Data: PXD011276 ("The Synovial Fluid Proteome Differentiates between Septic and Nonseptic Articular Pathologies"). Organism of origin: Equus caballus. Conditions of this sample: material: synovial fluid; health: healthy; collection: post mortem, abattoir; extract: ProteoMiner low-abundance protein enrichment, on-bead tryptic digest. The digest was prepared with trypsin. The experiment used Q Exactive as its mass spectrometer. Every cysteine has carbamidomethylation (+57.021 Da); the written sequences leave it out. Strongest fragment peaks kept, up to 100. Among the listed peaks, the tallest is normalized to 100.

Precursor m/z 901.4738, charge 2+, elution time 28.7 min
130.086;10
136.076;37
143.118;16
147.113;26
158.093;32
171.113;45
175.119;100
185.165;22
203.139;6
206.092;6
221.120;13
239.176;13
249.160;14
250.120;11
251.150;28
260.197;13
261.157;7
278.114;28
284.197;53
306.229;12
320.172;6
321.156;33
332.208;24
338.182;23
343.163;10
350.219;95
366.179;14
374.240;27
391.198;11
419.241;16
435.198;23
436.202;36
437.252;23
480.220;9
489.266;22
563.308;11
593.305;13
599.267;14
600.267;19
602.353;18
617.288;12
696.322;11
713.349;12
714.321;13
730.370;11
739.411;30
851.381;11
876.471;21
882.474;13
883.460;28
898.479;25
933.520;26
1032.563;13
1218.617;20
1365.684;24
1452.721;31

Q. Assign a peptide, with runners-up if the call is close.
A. VLHSFGEGVHHLDNLK (0.99)

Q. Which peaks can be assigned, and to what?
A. y1-NH3 at 130.086; y1 at 147.113; a2 at 185.165; y2 at 260.197; int(LHS-H2O) at 320.172; b3-H2O at 332.208; int(LHS) at 338.182; int(LDN) at 343.163; b3 at 350.219; int(HLD) at 366.179; y3 at 374.240; b4-H2O at 419.241; b4 at 437.252; int(HLDN) at 480.220; y4 at 489.266; y5 at 602.353; y6 at 739.411; y7 at 876.471; y9 at 1032.563; y11 at 1218.617; y12 at 1365.684; y13 at 1452.721

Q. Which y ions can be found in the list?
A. y1, y2, y3, y4, y5, y6, y7, y9, y11, y12 and y13.

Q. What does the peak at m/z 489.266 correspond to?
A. m/z 489.266 is y4: the last 4 residues (DNLK), charge 1+.

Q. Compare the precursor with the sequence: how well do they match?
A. Referenced to the computed m/z of 901.4708, the error is +3.3 ppm.